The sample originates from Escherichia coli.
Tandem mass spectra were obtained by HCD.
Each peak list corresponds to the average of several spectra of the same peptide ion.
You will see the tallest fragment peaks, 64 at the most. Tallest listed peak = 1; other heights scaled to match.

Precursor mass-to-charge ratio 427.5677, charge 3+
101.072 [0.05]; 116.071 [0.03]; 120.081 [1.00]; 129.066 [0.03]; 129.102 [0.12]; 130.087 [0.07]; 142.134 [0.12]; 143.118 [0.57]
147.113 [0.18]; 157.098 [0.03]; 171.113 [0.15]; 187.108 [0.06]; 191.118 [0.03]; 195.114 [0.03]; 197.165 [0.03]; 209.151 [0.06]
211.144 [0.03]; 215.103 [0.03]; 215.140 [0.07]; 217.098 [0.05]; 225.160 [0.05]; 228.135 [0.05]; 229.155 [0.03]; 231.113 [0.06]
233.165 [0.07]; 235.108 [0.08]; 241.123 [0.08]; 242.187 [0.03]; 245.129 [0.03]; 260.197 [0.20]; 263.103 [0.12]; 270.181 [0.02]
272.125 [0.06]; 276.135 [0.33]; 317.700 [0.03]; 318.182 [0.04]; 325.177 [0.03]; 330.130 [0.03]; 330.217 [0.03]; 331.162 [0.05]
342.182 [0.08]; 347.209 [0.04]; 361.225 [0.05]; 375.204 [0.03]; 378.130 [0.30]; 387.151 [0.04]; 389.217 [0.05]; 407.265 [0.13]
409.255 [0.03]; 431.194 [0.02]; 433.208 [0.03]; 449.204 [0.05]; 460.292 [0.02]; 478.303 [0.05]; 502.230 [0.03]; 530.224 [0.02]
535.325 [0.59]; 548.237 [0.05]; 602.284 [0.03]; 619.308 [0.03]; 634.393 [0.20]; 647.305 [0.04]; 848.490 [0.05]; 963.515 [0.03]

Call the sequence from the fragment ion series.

A neutral mass of 1279.681 Da follows from the precursor at m/z 427.5677 with charge 3+.

y ladder, read from the C-terminal end, beginning with water plus a proton (19.018):
y1 147.113: +128.095 = K
y2 260.197: +113.084 = L/I
y3 407.265: +147.068 = F
y4 478.303: +71.038 = A
y5 535.325: +57.022 = G
y6 634.393: +99.068 = V
y8 848.490: +214.097 = tentatively D + V, order unknown
y9 963.515: +115.025 = D
Step from the final y ion to the whole peptide (MH+): 317.17 = an unread stretch

From the N-terminus, the b series, with one proton (1.007) as its origin:
b2 171.113: +170.106 = tentatively A + V, or G + L/I, order unknown
b3 318.182: +147.069 = F
b4 433.208: +115.026 = D
b5 548.237: +115.029 = D
b6 647.305: +99.068 = V

Result: (170.106 Da)FDDVVGAFLK, incomplete where a mass is shown. Mass does not tell L from I, so L stands for either.

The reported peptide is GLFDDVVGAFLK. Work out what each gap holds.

GL weighs 170.106, for the gap of 170.106.
Total: 1279.681 Da calculated, 1279.681 Da from the precursor.

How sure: firm
Assigned peaks:
internal GA-CO 101.07
immonium F 120.08
internal GA 129.07
y1-H2O+ 129.10
y1-NH3+ 130.09
a2+ 143.12
y1+ 147.11
internal VG 157.10
b2+ 171.11
internal DV-CO 187.11
internal DV 215.10
internal VGA 228.14
internal FD-CO 235.11
y2-H2O+ 242.19
y2+ 260.20
internal FD 263.10
internal GAF 276.14
y6++ 317.70
b3+ 318.18
internal DDV 330.13
internal VGAF 375.20
internal FDD 378.13
internal GAFL 389.22
y3+ 407.27
b4+ 433.21
y4-H2O+ 460.29
y4+ 478.30
b5-H2O+ 530.22
y5+ 535.33
b5+ 548.24
a6+ 619.31
y6+ 634.39
b6+ 647.31
y8+ 848.49
y9+ 963.52